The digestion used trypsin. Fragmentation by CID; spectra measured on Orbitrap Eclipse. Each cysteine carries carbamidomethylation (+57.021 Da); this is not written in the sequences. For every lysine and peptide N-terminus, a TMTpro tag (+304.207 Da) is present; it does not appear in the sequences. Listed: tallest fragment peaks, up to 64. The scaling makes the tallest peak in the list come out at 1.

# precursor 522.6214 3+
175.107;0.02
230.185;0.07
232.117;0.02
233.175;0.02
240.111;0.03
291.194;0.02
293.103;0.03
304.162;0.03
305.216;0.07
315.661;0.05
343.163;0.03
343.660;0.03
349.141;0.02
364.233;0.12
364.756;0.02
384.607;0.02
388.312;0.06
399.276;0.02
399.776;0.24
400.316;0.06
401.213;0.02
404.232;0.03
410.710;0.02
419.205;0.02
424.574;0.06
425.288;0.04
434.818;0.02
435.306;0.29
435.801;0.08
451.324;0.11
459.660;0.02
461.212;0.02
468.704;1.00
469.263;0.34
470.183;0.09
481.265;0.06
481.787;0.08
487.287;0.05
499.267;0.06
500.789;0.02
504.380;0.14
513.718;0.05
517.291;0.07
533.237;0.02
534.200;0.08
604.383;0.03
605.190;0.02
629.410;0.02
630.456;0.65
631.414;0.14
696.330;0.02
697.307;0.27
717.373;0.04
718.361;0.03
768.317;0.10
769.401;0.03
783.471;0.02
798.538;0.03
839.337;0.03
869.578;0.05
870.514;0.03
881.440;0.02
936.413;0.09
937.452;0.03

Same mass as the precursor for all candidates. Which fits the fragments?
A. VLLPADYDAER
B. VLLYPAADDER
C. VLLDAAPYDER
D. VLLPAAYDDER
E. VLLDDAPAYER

Choose D, VLLPAAYDDER.

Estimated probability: 0.99
What each peak is:
| m/z | ion |
|---|---|
| 468.704 | y8²⁺ |
| 630.456 | b3 |
| 768.317 | y6 |
| 936.413 | y8 |
| 534.200 | y4 |
| 305.216 | intact tag |
| 869.578 | b6 |
| 839.337 | y7 |
| 798.538 | b5 |
| 304.162 | y2 |
| 349.141 | y5²⁺ |